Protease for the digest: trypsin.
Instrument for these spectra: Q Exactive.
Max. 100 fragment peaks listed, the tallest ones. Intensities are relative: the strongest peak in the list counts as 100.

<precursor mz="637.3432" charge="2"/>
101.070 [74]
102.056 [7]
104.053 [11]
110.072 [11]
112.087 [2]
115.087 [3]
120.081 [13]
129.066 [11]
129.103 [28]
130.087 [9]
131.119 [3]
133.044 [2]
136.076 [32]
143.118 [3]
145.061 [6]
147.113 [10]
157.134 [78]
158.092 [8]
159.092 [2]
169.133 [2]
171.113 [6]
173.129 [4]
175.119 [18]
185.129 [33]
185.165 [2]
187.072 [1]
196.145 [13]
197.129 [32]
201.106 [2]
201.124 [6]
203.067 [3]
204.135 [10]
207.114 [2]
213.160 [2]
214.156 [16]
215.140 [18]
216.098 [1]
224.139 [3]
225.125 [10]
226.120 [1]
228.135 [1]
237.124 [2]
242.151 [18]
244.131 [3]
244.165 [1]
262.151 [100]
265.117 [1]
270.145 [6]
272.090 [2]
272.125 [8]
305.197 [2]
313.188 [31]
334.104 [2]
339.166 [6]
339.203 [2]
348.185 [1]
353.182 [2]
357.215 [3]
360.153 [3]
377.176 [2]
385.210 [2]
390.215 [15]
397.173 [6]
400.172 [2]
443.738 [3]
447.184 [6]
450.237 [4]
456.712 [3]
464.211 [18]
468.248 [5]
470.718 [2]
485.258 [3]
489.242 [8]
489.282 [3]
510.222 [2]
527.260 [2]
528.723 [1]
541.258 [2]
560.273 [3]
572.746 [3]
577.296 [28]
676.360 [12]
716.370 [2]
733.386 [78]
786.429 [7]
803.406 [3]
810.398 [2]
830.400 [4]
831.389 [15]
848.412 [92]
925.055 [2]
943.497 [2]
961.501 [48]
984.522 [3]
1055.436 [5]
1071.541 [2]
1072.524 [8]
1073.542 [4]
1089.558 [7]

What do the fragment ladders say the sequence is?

The precursor m/z of 637.3432 at charge 2+ translates to a neutral mass of 1272.672 Da.

y series, C-terminal residue first, counted from water plus a proton (19.018):
y1 175.119: +156.101 = R
y2 262.151: +87.032 = S
y3 377.176: +115.025 = D
y4 464.211: +87.035 = S
y5 577.296: +113.085 = L/I
y6 676.360: +99.064 = V
y7 733.386: +57.026 = G
y8 848.412: +115.026 = tentatively D
y9 961.501: +113.089 = L/I
y10 1089.558: +128.057 = Q
Delta (MH+ - last y): 184.12 = perhaps A + L/I (order unknown)

The b-ion series, read from the N-terminus, with a start of 1.007 (one proton):
b2 185.129: +184.122 = perhaps A + L/I (order unknown)
b3 313.188: +128.059 = Q

Combined: [184.122 Da]QL[115.026 Da]GVLSDSR. These steps give only the mass of each gap. Leu and Ile weigh the same, so both are written L.

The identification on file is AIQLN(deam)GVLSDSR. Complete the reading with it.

AI weighs 184.121, for the gap of 184.122.
N(deam) weighs 115.027, for the gap of 115.026.
The whole peptide comes to 1272.667 Da, against 1272.672 measured.

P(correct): 99%
What each peak is: 101.070 imm Q, 112.087 imm R-NH3, 157.134 a2, 158.092 y1-NH3, 173.129 LS-CO internal, 175.119 y1, 185.129 b2, 185.165 VL-CO internal, 201.124 LS internal, 203.067 SD internal, 213.160 VL internal, 214.156 IQ-CO internal, 242.151 IQ internal, 262.151 y2, 272.125 N(deam)GV internal, 313.188 b3, 357.215 GVLS internal, 360.153 y3-NH3, 377.176 y3, 385.210 LN(deam)GV internal, 447.184 y4-NH3, 464.211 y4, 560.273 y5-NH3, 577.296 y5, 676.360 y6, 733.386 y7, 830.400 y8-H2O, 831.389 y8-NH3, 848.412 y8, 961.501 y9, 1071.541 y10-H2O, 1072.524 y10-NH3, 1089.558 y10